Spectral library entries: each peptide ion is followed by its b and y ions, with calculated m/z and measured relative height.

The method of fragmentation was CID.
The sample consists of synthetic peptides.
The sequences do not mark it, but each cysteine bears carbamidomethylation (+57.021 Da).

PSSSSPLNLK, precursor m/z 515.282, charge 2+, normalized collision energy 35
#1 147.1128; 1 = y1
#2 185.0921; 22 = b2
#3 260.1969; 6 = y2
#4 272.1241; 7 = b3
#5 292.6920; 2 = y5^2
#6 336.2080; 1 = y6^2
#7 359.1561; 7 = b4
#8 374.2398; 9 = y3
#9 379.7240; 1 = y7^2
#10 423.2400; 1 = y8^2
#11 446.1881; 10 = b5
#12 466.7560; 1 = y9^2
#13 543.2409; 1 = b6
#14 584.3766; 53 = y5
#15 656.3250; 4 = b7
#16 671.4086; 34 = y6
#17 758.4407; 38 = y7
#18 770.3679; 5 = b8
#19 845.4727; 100 = y8
#20 883.4520; 8 = b9
#21 932.5048; 49 = y9

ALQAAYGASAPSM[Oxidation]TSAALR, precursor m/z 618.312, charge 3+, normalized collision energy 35
#1 175.1190; 6 = y1
#2 180.1237; 1 = y3^2
#3 185.1284; 5 = b2
#4 259.1583; 3 = y5^2
#5 288.2030; 9 = y2
#6 313.1870; 15 = b3
#7 359.2401; 17 = y3
#8 384.2242; 15 = b4
#9 430.2773; 20 = y4
#10 455.2613; 54 = b5
#11 475.2422; 100 = y9^2
#12 510.7608; 41 = y10^2
#13 517.3093; 29 = y5
#14 554.2768; 46 = y11^2
#15 589.7953; 85 = y12^2
#16 618.3061; 1 = y13^2
#17 618.3246; 1 = b6
#18 618.3569; 1 = y6
#19 675.3461; 15 = b7
#20 699.8377; 49 = y14^2
#21 735.3563; 27 = y15^2
#22 746.3832; 27 = b8
#23 765.3923; 8 = y7
#24 770.8749; 19 = y16^2
#25 833.4152; 25 = b9
#26 834.9041; 23 = y17^2
#27 852.4244; 8 = y8
#28 891.4462; 8 = y18^2
#29 904.4523; 17 = b10
#30 949.4772; 49 = y9
#31 1001.5051; 5 = b11
#32 1020.5143; 2 = y10
#33 1088.5371; 12 = b12
#34 1107.5463; 2 = y11
#35 1178.5834; 1 = y12

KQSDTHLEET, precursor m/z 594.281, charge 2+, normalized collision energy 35
#1 249.1081; 2 = y2
#2 257.1608; 1 = b2
#3 344.1928; 1 = b3
#4 349.1668; 3 = b6^2
#5 378.1507; 2 = y3
#6 405.7089; 4 = b7^2
#7 459.2198; 10 = b4
#8 466.2038; 1 = y8^2
#9 470.2302; 26 = b8^2
#10 491.2348; 3 = y4
#11 530.2331; 2 = y9^2
#12 534.7515; 100 = b9^2
#13 560.2675; 3 = b5
#14 628.2937; 3 = y5
#15 697.3264; 12 = b6
#16 729.3414; 11 = y6
#17 810.4105; 19 = b7
#18 844.3683; 1 = y7
#19 931.4003; 8 = y8
#20 939.4531; 15 = b8
#21 1059.4589; 8 = y9
#22 1068.4956; 1 = b9

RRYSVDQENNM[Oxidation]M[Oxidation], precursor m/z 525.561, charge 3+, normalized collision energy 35
#1 157.1084; 1 = b2^2
#2 166.0532; 6 = y1
#3 282.1561; 1 = b4^2
#4 313.0887; 7 = y2
#5 313.2095; 7 = b2
#6 331.6903; 1 = b5^2
#7 389.2037; 11 = b6^2
#8 427.1316; 4 = y3
#9 453.2330; 6 = b7^2
#10 476.2728; 1 = b3
#11 517.7543; 6 = b8^2
#12 541.1745; 1 = y4
#13 563.3049; 1 = b4
#14 574.7758; 14 = b9^2
#15 631.7972; 19 = b10^2
#16 670.2171; 1 = y5
#17 705.3149; 100 = b11^2
#18 709.7874; 1 = y11^2
#19 777.4002; 1 = b6
#20 798.2757; 1 = y6
#21 913.3026; 1 = y7
#22 1012.3710; 1 = y8
#23 1034.5013; 1 = b8
#24 1262.4664; 1 = y10
#25 1262.5873; 1 = b10